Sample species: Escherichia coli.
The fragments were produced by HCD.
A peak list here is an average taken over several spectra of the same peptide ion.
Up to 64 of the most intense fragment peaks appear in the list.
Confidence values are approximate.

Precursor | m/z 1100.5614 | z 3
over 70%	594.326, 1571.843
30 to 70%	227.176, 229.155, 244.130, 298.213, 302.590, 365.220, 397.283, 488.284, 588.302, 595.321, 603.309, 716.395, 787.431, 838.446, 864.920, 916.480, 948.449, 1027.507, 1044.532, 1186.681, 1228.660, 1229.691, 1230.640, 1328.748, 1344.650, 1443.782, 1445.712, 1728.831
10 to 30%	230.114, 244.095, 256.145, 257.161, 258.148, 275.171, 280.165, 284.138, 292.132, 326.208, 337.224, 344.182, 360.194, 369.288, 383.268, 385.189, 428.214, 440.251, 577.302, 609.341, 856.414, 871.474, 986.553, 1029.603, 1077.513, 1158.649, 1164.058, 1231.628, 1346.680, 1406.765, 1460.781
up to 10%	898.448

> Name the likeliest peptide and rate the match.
{"ILAVVPHGEIEAVN(deam)QPWTNWQEALDNVQK": "99%"}

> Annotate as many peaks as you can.
1571.843 (b15); 1445.712 (y12); 864.920 (y14^2); 916.480 (y8); 1728.831 (y14); 1443.782 (b14); 1344.650 (y11); 1229.691 (b12); 787.431 (y7); 1044.532 (y9); 603.309 (y5); 298.213 (b3); 1328.748 (b13); 227.176 (b2); 488.284 (y4); 397.283 (b4); 716.395 (y6); 1027.507 (y9-NH3); 256.145 (PW-CO internal); 284.138 (PW internal); 1158.649 (b11); 856.414 (y14-NH3^2); 275.171 (y2); 257.161 (y2-H2O); 1029.603 (b10); 383.268 (LAVV internal); 385.189 (PWT internal); 244.095 (N(deam)Q internal); 258.148 (y2-NH3); 369.288 (a4)

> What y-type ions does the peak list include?
y2, y4, y5, y6, y7, y8, y9, y11, y12 and y14.